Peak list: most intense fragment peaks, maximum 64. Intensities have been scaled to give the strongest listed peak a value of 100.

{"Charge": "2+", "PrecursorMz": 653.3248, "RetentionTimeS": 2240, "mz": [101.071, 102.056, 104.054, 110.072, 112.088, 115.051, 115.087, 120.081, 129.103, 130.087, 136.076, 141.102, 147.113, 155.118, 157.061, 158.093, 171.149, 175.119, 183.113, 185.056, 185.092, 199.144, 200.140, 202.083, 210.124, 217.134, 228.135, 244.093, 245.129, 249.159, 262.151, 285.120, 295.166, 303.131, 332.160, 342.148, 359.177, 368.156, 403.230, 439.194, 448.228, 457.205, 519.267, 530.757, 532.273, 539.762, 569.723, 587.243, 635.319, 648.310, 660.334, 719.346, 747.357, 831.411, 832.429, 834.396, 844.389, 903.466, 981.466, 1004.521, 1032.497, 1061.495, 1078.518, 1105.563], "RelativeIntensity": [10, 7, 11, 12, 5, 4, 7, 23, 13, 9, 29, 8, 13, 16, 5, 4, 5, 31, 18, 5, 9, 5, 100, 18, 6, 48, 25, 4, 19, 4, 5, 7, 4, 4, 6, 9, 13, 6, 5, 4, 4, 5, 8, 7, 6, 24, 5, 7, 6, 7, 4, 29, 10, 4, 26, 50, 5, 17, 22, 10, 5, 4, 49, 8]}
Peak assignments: Q immonium 101.071, E immonium 102.056, R-NH3 immonium 112.088, F immonium 120.081, y1-NH3 158.093, y1 175.119, a2 200.140, b2-H2O 210.124, int. PF-CO 217.134, b2 228.135, int. PF 245.129, int. SSQ-H2O 285.120, int. SSQ 303.131, int. PFS 332.160, y3 403.230, y9-H2O^2+ 530.757, y4 532.273, y9^2+ 539.762, y5 660.334, y7 834.396, y8 981.466, y9-NH3 1061.495, y9 1078.518
Putative peptide: NIPFSSQEIDR [99%]
PTMs: none | Chemical formula: C56H88N16O20 | Calculated mass: 1304.6361 Da | Mass error: -0.8 ppm | Explained intensity: 54% | Bond coverage: 7 of 10 | Measured neutral mass: 1304.635 Da | Termini: one end was not made by the enzyme | Residues whose order the peaks leave open: N1-I2, I9-D10

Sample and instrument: Digestion protease: trypsin. Fragment ions were generated by HCD.